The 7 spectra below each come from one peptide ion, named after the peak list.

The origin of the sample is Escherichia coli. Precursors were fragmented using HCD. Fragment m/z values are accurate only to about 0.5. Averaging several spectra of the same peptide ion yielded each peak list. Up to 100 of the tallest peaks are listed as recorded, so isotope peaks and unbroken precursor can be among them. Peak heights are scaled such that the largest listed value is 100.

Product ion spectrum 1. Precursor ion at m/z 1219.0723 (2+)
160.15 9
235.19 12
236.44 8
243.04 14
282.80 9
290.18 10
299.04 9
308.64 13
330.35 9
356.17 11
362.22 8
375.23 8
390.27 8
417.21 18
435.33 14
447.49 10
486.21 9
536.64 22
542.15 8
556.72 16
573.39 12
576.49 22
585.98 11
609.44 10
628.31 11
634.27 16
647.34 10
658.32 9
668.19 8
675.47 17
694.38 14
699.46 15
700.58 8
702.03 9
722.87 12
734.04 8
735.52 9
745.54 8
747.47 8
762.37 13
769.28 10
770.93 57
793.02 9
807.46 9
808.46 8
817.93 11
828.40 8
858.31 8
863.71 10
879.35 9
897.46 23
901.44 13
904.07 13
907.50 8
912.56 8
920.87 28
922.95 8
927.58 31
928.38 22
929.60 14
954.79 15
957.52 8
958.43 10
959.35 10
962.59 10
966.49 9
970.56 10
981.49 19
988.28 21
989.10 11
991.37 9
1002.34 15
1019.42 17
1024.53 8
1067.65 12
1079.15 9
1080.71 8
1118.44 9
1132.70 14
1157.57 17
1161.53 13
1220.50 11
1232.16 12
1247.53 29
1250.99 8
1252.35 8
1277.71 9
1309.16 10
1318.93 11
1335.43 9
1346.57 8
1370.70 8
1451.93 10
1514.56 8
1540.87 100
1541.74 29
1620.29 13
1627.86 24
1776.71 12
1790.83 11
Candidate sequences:
* MSDEPSYSPPVDIGGVMVGGTVSR	99%
Molecular formula: C103H165N27O37S2 | Share of listed intensity explained: 33% | Stretches of unproven order: M1-E4, P5-S6, G15-M17, G19-R24
Assignments: a4 435.33 | b5-H2O 542.15 | y6 576.49 | b6 647.34 | y7-NH3 658.32 | y7 675.47 | y16++ 770.93 | b8-H2O 879.35 | b8 897.46 | y10 962.59 | a9 966.49 | y20++ 988.28 | y11 1019.42 | y12 1132.70 | y13 1247.53 | y14 1346.57 | b15-H2O 1514.56 | y16 1540.87 | y16 isotope 1541.74 | y17 1627.86 | y18 1790.83

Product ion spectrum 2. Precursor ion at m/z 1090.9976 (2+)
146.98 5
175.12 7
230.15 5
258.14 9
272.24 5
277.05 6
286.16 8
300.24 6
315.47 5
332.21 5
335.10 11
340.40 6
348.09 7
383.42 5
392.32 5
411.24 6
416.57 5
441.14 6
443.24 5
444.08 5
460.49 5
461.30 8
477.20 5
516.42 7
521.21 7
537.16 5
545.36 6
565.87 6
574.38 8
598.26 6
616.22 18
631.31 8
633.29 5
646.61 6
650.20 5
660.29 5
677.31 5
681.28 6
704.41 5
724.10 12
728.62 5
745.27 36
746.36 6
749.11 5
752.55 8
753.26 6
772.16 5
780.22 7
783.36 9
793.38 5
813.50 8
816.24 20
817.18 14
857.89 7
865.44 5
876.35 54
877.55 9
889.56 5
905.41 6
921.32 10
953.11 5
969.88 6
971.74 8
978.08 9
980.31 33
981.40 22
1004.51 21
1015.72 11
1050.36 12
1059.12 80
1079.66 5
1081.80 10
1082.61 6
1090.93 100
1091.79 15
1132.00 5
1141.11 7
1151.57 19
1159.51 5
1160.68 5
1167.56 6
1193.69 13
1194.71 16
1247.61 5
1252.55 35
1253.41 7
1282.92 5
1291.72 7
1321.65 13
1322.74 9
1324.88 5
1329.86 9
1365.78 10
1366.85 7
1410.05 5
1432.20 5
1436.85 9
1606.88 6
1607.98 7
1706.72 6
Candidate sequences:
* Q(-17.03)DLEM(+15.99)EALTFKPEEWGMK	99%
Molecular formula: C97H145N21O32S2 | Share of listed intensity explained: 31% | Stretches of unproven order: Q1-D2, L3-M5, P12-E13, G16-M17
Assignments: y1 146.98 | y3 335.10 | a4 441.14 | y4 521.21 | b5-H2O 598.26 | b5 616.22 | y5-NH3 633.29 | y5 650.20 | b6 745.27 | b6 isotope 746.36 | y13++ 783.36 | b7 816.24 | y7 876.35 | y7 isotope 877.55 | y16++ 978.08 | y8 1004.51 | precursor-H2O++ 1081.80 | y9 1151.57 | b10-H2O 1159.51 | y10 1252.55 | y10 isotope 1253.41 | y11 1365.78 | y11 isotope 1366.85 | y12 1436.85

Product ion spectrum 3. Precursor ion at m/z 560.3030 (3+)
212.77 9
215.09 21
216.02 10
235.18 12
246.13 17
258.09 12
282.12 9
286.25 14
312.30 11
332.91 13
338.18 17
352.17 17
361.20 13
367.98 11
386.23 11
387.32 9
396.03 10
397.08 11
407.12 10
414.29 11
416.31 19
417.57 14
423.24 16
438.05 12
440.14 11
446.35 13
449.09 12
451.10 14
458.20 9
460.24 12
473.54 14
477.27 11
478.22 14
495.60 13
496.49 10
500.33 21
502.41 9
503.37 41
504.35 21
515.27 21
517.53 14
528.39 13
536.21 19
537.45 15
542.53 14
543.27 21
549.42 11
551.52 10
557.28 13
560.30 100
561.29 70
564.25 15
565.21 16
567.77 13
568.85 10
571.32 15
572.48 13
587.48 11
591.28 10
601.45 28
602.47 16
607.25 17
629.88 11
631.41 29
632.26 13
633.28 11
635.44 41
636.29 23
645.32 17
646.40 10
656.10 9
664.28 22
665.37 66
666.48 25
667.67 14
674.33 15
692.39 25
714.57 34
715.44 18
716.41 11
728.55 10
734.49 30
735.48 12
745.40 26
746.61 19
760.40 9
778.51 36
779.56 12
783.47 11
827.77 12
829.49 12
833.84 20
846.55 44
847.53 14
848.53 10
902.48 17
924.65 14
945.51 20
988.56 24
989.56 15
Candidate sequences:
* M(+15.99)GFALVVVTNQSGIAR	99%
Molecular formula: C73H123N21O22S | Share of listed intensity explained: 21% | Stretches of unproven order: M1-F3, L5-V6, G13-R16
Assignments: b3 352.17 | y4 416.31 | b8++ 417.57 | b4 423.24 | y9++ 473.54 | y5 503.37 | y6 631.41 | y6 isotope 632.26 | b6 635.44 | y13++ 664.28 | b7 734.49 | b7 isotope 735.48 | y7 745.40 | y8 846.55 | y8 isotope 847.53 | y9 945.51

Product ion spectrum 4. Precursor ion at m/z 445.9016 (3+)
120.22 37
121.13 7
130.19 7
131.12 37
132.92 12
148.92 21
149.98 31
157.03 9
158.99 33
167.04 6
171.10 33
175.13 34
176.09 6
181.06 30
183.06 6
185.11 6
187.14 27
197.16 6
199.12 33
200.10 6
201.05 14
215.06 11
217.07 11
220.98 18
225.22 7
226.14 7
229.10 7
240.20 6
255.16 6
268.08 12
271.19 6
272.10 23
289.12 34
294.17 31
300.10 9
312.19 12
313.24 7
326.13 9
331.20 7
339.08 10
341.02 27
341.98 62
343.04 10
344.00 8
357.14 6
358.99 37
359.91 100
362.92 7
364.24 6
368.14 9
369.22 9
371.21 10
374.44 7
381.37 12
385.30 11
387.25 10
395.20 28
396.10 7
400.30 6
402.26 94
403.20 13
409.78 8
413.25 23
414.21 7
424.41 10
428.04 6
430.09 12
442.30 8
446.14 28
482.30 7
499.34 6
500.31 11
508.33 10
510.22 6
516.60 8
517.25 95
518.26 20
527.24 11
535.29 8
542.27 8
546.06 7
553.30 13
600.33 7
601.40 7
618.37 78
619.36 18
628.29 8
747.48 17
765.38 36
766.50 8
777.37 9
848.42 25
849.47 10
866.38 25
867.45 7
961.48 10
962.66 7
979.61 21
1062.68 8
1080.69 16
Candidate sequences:
* ASPTLTFTDINR	99%
Molecular formula: C58H94N16O20 | Share of listed intensity explained: 48% | Stretches of unproven order: A1-S2
Assignments: imm. F 120.22 | a2 131.12 | b2 158.99 | y1 175.13 | y2-H2O 271.19 | y2-NH3 272.10 | y2 289.12 | b4-H2O 339.08 | b4 357.14 | b7++ 359.91 | y3 402.26 | y3 isotope 403.20 | a5 442.30 | y4-H2O 499.34 | y4 517.25 | y4 isotope 518.26 | b6-H2O 553.30 | y5-H2O 600.33 | y5 618.37 | y5 isotope 619.36 | y6 765.38 | y6 isotope 766.50 | y7-H2O 848.42 | y7-H2O isotope 849.47 | y7 866.38 | y7 isotope 867.45 | y8-H2O 961.48 | y8-H2O isotope 962.66 | y8 979.61 | y9 1080.69

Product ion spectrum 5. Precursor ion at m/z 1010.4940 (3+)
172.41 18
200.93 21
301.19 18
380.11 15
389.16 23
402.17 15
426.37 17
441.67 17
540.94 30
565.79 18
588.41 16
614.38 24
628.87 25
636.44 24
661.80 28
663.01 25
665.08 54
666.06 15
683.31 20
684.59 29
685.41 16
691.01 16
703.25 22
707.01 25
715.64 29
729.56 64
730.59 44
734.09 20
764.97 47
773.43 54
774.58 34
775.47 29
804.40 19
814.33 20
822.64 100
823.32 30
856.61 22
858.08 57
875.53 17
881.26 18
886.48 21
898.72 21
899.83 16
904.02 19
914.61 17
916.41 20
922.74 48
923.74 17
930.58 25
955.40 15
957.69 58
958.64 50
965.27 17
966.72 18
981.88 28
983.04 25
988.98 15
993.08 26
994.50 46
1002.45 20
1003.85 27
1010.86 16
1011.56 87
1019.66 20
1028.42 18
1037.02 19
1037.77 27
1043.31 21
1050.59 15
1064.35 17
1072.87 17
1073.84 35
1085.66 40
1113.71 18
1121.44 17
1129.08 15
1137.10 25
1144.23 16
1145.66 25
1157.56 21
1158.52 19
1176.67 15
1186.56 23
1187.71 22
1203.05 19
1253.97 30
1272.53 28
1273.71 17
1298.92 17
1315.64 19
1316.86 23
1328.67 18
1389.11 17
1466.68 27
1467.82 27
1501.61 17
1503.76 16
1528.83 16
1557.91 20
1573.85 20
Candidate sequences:
* Q(-17.03)MHFRPTLYNGEADAETQAIAEALLEK	99%
Molecular formula: C133H205N35O44S | Share of listed intensity explained: 35% | Stretches of unproven order: Q1-H3, F4-R5, P6-L8, A21-L24, L25-K27
Assignments: b3 380.11 | y3 389.16 | b10++ 636.44 | b11++ 665.08 | b5 683.31 | b12++ 729.56 | b13++ 764.97 | y7 773.43 | y7 isotope 774.58 | b14++ 822.64 | b15++ 858.08 | b7 or b24+++ 881.26 | y8 886.48 | b16++ 922.74 | y9 957.69 | b8 994.50 | b18++ 1037.02 | b19++ 1072.87 | y10 1085.66 | b20++ 1129.08 | b9 1157.56 | b9 isotope 1158.52 | y11 1186.56 | y12 1315.64 | b11 1328.67 | y14 1501.61 | b13 1528.83

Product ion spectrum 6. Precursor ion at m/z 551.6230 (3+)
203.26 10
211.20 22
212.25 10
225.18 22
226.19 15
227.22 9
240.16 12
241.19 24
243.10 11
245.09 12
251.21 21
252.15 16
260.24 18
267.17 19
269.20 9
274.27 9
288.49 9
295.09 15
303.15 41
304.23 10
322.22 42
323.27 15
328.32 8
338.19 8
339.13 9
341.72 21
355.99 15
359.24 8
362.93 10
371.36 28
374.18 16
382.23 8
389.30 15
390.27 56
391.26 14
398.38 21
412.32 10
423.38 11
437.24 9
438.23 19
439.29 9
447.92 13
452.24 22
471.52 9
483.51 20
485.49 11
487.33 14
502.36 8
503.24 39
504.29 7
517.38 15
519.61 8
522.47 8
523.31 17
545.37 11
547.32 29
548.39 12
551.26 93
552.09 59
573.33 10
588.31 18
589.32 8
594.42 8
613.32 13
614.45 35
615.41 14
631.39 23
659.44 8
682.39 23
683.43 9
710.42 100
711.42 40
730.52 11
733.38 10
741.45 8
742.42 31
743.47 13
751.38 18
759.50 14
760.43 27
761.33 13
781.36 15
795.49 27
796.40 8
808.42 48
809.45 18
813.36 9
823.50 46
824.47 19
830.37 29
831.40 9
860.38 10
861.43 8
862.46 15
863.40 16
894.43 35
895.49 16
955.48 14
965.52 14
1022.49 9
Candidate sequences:
* AIHPQYLAQQISHF	99%
Molecular formula: C77H113N21O20 | Share of listed intensity explained: 36% | Stretches of unproven order: A1-H3, P4-Q5, H13-F14
Assignments: b5++ 274.27 | y2 303.15 | b3 322.22 | y3 390.27 | y3 isotope 391.26 | b7++ 412.32 | b8++ 447.92 | y4 503.24 | y4 isotope 504.29 | b5 547.32 | b5 isotope 548.39 | y5-H2O 613.32 | y5 631.39 | b6 710.42 | b6 isotope 711.42 | y6-NH3 742.42 | y6-NH3 isotope 743.47 | y6 759.50 | b7 823.50 | b7 isotope 824.47 | y7 830.37 | y7 isotope 831.40 | b8 894.43 | b8 isotope 895.49 | b9 1022.49

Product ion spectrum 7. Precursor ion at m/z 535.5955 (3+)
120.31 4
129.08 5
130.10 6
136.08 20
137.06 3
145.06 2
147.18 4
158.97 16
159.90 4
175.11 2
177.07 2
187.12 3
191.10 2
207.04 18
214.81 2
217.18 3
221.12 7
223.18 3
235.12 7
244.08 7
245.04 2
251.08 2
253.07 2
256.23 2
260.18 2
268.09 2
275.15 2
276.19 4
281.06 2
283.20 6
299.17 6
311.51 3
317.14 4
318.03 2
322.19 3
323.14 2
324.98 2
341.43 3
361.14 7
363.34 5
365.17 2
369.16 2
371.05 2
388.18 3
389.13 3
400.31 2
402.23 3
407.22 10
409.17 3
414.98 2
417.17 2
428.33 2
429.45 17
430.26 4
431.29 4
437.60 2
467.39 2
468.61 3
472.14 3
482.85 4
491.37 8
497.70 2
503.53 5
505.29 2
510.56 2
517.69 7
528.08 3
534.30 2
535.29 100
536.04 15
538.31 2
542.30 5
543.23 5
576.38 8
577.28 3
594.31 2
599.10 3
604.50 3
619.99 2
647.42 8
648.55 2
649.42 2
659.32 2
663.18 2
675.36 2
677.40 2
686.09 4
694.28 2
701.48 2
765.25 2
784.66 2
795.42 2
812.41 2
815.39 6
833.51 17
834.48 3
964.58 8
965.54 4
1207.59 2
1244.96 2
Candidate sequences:
* AYYGWMWAFPGKK	99%
Molecular formula: C81H105N17O16S | Share of listed intensity explained: 31% | Stretches of unproven order: A1-Y2, G4-W5, P10-G11
Assignments: y1-NH3 130.10 | imm. Y 136.08 | y1 147.18 | imm. W 158.97 | a2 207.04 | b2 235.12 | y2 275.15 | y4 429.45 | y4 isotope 430.26 | y8++ 482.85 | y5 576.38 | y5 isotope 577.28 | y10++ 604.50 | y6 647.42 | y6 isotope 648.55 | y11++ 686.09 | y7 833.51 | y7 isotope 834.48 | y8 964.58 | y8 isotope 965.54 | y10 1207.59